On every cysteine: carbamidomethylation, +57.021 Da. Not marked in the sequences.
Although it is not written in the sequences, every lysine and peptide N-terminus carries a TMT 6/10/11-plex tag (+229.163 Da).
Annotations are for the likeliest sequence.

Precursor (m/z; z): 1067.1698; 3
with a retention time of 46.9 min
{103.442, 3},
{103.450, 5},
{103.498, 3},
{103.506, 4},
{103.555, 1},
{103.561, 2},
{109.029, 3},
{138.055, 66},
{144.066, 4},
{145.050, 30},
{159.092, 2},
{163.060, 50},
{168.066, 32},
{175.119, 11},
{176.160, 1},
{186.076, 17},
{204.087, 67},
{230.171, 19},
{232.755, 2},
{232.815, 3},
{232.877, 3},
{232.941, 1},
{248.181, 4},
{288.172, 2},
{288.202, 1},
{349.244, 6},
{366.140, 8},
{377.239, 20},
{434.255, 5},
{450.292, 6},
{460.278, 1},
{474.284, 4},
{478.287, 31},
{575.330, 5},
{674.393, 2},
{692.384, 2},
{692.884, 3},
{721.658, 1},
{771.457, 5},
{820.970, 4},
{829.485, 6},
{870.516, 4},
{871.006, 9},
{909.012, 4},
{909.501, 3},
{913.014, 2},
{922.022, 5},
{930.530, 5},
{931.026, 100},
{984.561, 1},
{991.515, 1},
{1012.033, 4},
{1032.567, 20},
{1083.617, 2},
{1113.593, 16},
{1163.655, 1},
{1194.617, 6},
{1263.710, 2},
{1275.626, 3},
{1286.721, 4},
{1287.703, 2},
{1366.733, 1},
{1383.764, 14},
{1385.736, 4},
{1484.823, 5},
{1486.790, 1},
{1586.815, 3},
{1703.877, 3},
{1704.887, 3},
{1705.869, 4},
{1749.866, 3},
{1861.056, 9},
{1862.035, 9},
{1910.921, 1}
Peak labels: y1 at 175.119, y2 at 288.202, y3 at 474.284, y4^2 at 288.172, y5 at 674.393, y9 at 1083.617, b1 at 377.239, b2 at 478.287, b3 at 575.330, b5 at 771.457, b6 at 870.516, b7 at 984.561, y10-17 at 1163.655, y11-18 at 1263.710, b2-18 at 460.278, a1 at 349.244, a2 at 450.292, HexNAc fragment oxonium at 138.055, HexNAc fragment oxonium at 144.066, HexNAc-2H2O oxonium at 168.066, HexNAc-H2O oxonium at 186.076, HexNAc oxonium at 204.087, HexHexNAc oxonium at 366.140, Y0^2 at 829.485, Y1^2 at 931.026, Y2^2 at 1032.567, Y3^2 at 1113.593, Y4^2 at 1194.617, Y5^2 at 1275.626, Y1 at 1861.056, immonium W at 159.092, whole tag at 230.171
Top hit: FTPPVVN[Glycan:HexNAc2Hex7]VTWLR selected as M+1
Match confidence: 0.90
Close rivals: none close
Modified residues: an N-glycan of composition HexNAc2Hex7 on N7
Elemental formula: C135[13C]4H221N20[15N]O63
Calculated mass: 3197.4840 Da
Matched intensity: 69%
Source protein: HLA class II histocompatibility antigen, DR alpha chain (HLA-DRA, P01903)
Protein positions: 137-148
Neutral mass: 3198.488 Da (M+1 peak)
Residues the ladder does not order: P4-V5

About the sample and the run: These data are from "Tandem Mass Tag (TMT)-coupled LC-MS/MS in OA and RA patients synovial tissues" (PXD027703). The sample originates from Homo sapiens. Quantitative proteomics comparing synovial tissue from rheumatoid arthritis and osteoarthritis patients undergoing joint replacement. Patient samples were pooled into three groups per disease, TMT-labelled, combined into one multiplex and fractionated by high pH reversed phase; each run is one fraction of the mixed sample. Conditions of this sample: run type: fraction series; material: synovial tissue; mixed groups: rheumatoid arthritis pools and osteoarthritis pools; extract: high pH reversed-phase peptide fraction. The proteins underwent trypsin digestion. For these measurements the instrument was Q Exactive and fragmentation was done by HCD.